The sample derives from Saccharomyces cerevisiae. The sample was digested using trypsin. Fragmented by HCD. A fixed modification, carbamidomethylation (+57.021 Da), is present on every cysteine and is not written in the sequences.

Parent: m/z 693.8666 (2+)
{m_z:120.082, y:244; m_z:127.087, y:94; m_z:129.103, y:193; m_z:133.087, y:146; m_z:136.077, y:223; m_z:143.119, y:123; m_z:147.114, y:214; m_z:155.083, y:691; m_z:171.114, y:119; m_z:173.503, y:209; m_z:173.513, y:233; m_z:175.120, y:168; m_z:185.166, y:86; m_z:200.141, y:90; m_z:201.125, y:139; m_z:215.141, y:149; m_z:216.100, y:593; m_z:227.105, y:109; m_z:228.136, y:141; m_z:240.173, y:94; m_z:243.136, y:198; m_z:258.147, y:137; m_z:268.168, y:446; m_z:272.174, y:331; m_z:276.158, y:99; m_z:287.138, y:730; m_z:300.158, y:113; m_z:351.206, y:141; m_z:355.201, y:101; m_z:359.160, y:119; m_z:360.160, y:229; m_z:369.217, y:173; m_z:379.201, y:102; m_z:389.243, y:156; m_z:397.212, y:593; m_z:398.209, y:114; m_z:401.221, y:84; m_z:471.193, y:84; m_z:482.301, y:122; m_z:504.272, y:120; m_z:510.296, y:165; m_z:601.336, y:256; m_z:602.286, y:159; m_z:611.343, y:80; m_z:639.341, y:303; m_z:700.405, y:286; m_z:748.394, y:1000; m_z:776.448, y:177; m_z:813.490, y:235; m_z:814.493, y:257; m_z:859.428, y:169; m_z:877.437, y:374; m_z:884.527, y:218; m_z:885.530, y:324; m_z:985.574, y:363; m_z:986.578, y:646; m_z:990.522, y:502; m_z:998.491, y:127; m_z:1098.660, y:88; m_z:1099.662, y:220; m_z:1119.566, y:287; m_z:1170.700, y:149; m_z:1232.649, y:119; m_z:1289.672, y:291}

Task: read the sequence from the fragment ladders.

The precursor's neutral mass is 1385.719 Da, given m/z 693.8666 and charge 2+.

y-ion ladder, read starting at the C-terminus, from H2O plus a proton (19.018):
y1 147.114: +128.096 = K
y2 276.158: +129.044 = E
y3 389.243: +113.085 = L/I
y4 504.272: +115.029 = D
y6 748.394: +244.122 = possibly F + P, or L/I + M
y7 877.437: +129.043 = E
y8 990.522: +113.085 = L/I
y9 1119.566: +129.044 = E
y10 1232.649: +113.083 = L/I
y11 1289.672: +57.023 = G
Beyond the last y ion, up to the whole peptide (MH+): 97.05 = P

b ions: N-terminus first, starting mass one proton (1.007):
b2 155.083: +154.076 = possibly G + P
b3 268.168: +113.085 = L/I
b4 397.212: +129.044 = E
b5 510.296: +113.084 = L/I
b6 639.341: +129.045 = E
b ion 998.491: +359.150 = an open gap
(MH+ - H2O) less the final b ion: 370.22 = an open gap

Sequence with mass gaps: PGLELE<244.122>DLEK. Any L could be I.

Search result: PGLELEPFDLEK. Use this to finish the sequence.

The gap of 244.122 is PF, calculated 244.121.
The whole peptide comes to 1385.708 Da, against 1385.719 measured.

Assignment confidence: 99%
Interpreted peaks: 120.082 (imm. F); 127.087 (a2); 129.103 (y1-H2O); 143.119 (GL-CO internal); 147.114 (y1); 155.083 (b2); 171.114 (GL internal); 215.141 (LE-CO internal); 227.105 (EP internal); 240.173 (a3); 243.136 (LE internal); 258.147 (y2-H2O); 268.168 (b3); 276.158 (y2); 300.158 (GLE internal); 360.160 (PFD internal); 369.217 (a4); 379.201 (b4-H2O); 389.243 (y3); 397.212 (b4); 482.301 (a5); 504.272 (y4); 510.296 (b5); 602.286 (PFDLE internal); 611.343 (a6); 639.341 (b6); 748.394 (y6); 859.428 (y7-H2O); 877.437 (y7); 990.522 (y8); 998.491 (b9); 1119.566 (y9); 1232.649 (y10); 1289.672 (y11)